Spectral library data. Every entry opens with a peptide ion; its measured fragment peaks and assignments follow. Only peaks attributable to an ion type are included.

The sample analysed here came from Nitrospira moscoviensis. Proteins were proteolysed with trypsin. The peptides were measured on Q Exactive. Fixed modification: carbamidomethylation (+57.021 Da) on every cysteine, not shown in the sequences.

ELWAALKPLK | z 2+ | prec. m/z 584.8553
84.0447 25 imm E-H2O
84.0810 23 imm K-NH3
86.0966 58 imm L/I
102.0551 35 a1
129.1018 59 y1-H2O
130.0857 10 y1-NH3
147.1121 20 y1
159.0910 100 imm W
215.1380 37 a2
243.1327 8 b2
329.1583 8 WAA internal
357.2466 35 y3
411.2043 11 b3-H2O
482.2404 7 b4-H2O
485.3397 12 y4
669.4545 19 y6
740.4980 23 y7
926.5759 11 y8
Match probability: 99%

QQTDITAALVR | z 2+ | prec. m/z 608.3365
84.0447 25 imm Q-NH3
86.0966 48 imm L/I
101.0709 21 a1
112.0865 5 imm R-NH3
158.0919 8 y1-NH3
175.1181 51 y1
189.0868 9 TD-CO internal
217.0799 20 TD internal
239.1137 39 b2-H2O
240.0963 80 b2-NH3
244.1288 7 TAA internal
257.1234 10 b2
257.1602 8 y2-NH3
274.1851 11 y2
340.1596 6 b3-H2O
341.1434 14 b3-NH3
387.2694 12 y3
455.1833 15 b4-H2O
456.1729 18 b4-NH3
458.3042 20 y4
529.3429 31 y5
568.2667 6 b5-H2O
599.3307 45 prec-H2O++
630.3900 100 y6
743.4722 52 y7
811.3881 5 b8-H2O
858.4990 25 y8
959.5463 59 y9
1087.6084 5 y10
Match probability: 99%

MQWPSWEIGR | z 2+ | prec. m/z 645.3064
102.0552 10 imm E
104.0527 98 imm M
159.0909 43 imm W
175.1182 47 y1
243.0789 30 b2-NH3
260.1047 100 b2
345.2217 10 y3
474.2599 13 y4
500.2103 10 PSWE internal
660.3386 14 y5
747.3707 13 y6
844.4234 92 y7
1030.4912 25 y8
Match probability: 99%

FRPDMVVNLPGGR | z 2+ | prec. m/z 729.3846
120.0807 26 imm F
158.0916 10 y1-NH3
175.1185 14 y1
213.0869 15 PD internal
287.1485 100 b2-NH3
304.1750 58 b2
369.1875 30 y4-NH3
386.2139 23 y4
516.2528 40 b4
655.8499 12 y12++
712.4134 14 y7
811.4723 17 y8
942.5169 54 y9
1154.5941 81 y11
Match probability: 99%

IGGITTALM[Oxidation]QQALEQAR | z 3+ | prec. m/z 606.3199
143.1173 30 a2
171.1127 29 b2
175.1184 97 y1
200.1384 90 a3
228.1321 100 b3
374.2149 34 y3
503.2531 53 y4
616.3427 69 y5
687.3808 96 y6
738.8888 38 y13++
926.4776 27 y8-NH3
943.4879 40 y8
Match probability: 99%